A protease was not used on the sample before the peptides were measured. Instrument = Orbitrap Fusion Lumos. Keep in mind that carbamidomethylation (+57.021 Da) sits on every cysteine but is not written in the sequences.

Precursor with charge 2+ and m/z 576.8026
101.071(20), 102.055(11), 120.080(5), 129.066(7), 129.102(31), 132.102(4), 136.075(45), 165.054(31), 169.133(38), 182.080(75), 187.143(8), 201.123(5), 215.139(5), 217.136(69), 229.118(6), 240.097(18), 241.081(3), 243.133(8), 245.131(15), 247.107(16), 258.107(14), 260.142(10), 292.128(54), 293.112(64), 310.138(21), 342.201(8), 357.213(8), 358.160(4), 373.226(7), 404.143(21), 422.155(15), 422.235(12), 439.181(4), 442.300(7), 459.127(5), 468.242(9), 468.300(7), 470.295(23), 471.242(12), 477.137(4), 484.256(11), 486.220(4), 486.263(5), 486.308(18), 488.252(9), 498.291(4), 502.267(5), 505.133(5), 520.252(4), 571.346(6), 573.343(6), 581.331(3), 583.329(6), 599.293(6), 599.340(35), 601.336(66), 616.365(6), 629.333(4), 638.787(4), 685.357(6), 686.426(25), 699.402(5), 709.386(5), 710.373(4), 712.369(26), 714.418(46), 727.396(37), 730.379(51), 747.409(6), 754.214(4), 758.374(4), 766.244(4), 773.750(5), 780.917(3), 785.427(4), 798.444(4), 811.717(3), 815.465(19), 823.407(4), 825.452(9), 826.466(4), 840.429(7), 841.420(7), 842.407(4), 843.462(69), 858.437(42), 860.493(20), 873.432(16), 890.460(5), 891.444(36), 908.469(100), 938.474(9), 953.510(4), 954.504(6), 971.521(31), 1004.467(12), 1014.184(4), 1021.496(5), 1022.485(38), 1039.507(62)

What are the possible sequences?
IMKLDIEQY 99%

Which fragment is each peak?
182.080 y1, 310.138 y2, 439.181 y3, 908.469 y7, 1039.507 y8, 245.131 b2, 373.226 b3, 486.308 b4, 601.336 b5, 714.418 b6, 843.462 b7, 422.235 b7^2, 971.521 b8, 486.263 b8^2, 292.128 y2-18, 293.112 y2-17, 422.155 y3-17, 890.460 y7-18, 891.444 y7-17, 1021.496 y8-18, 1022.485 y8-17, 468.300 b4-18, 583.329 b5-18, 825.452 b7-18, 953.510 b8-18, 217.136 a2, 573.343 a5, 686.426 a6, 815.465 a7, 201.123 int. LD-28, 215.139 int. IE-28, 229.118 int. LD, 240.097 int. EQ-18, 243.133 int. IE, 258.107 int. EQ, 260.142 int. MK, 342.201 int. LDI, 357.213 int. KLD, 358.160 int. DIE, 470.295 int. KLDI, 471.242 int. LDIE, 486.220 int. DIEQ, 488.252 int. MKLD, 101.071 Imm-Q, 102.055 Imm-E, 136.075 Imm-Y

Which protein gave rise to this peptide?
Glycerol-3-phosphate dehydrogenase, mitochondrial (GPD2, P43304, Homo sapiens), residues 126 to 134.